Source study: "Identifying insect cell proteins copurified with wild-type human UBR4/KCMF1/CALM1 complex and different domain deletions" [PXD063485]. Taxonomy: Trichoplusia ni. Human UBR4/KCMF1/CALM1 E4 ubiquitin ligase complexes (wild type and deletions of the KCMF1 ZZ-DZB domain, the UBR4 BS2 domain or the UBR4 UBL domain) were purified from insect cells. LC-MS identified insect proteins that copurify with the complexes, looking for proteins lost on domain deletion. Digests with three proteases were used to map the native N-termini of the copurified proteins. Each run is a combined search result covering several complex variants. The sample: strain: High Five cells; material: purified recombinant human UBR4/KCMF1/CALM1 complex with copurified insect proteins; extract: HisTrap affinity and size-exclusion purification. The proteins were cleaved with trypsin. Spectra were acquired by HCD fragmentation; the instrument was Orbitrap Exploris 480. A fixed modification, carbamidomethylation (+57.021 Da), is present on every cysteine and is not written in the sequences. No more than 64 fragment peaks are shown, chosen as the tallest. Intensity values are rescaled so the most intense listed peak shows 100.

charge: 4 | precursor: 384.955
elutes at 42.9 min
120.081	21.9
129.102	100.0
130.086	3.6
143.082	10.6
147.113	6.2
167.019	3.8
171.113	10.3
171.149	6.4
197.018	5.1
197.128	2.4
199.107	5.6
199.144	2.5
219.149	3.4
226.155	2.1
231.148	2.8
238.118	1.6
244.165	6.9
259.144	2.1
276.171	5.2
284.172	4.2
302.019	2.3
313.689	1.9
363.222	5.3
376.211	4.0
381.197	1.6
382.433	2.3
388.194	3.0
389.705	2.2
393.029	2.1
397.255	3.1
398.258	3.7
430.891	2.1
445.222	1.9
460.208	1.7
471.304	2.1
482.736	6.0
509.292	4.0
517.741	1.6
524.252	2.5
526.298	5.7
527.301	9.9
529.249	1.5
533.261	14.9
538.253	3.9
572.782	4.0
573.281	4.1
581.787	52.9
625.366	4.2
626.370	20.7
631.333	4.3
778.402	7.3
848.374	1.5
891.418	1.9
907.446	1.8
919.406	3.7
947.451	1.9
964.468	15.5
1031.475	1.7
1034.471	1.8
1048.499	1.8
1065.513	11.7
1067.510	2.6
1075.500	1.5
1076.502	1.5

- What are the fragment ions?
  120.081 = imm(F), 129.102 = y1-H2O, 130.086 = y1-NH3, 147.113 = y1, 171.113 = internal PT-CO, 199.107 = internal PT, 219.149 = a2, 226.155 = y2-H2O, 244.165 = y2, 276.171 = internal FK, 388.194 = y10^3, 389.705 = y6^2, 430.891 = y11^3, 445.222 = b8-NH3^2, 471.304 = y4, 482.736 = y8^2, 524.252 = y9-H2O^2, 533.261 = y9^2, 572.782 = y10-H2O^2, 573.281 = y10-H2O^2 M+1, 581.787 = y10^2, 631.333 = y5, 778.402 = y6, 907.446 = y7, 964.468 = y8, 1048.499 = b9-H2O, 1065.513 = y9

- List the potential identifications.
    VFKPTGEFCRAPK [almost certain, 99%]

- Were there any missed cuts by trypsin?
  1, after R10.

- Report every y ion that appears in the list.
  y1, y2, y4, y5, y6, y7, y8, y9, y10 and y11.

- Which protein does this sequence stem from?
  CXXC-type zinc finger protein 1 (LOC113498880, A0A7E5W2I5), residues 407 to 419.

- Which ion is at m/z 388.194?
  The peak at m/z 388.194 comes from y10^3, that is, the last 10 residues (PTGEFCRAPK), charge 3+.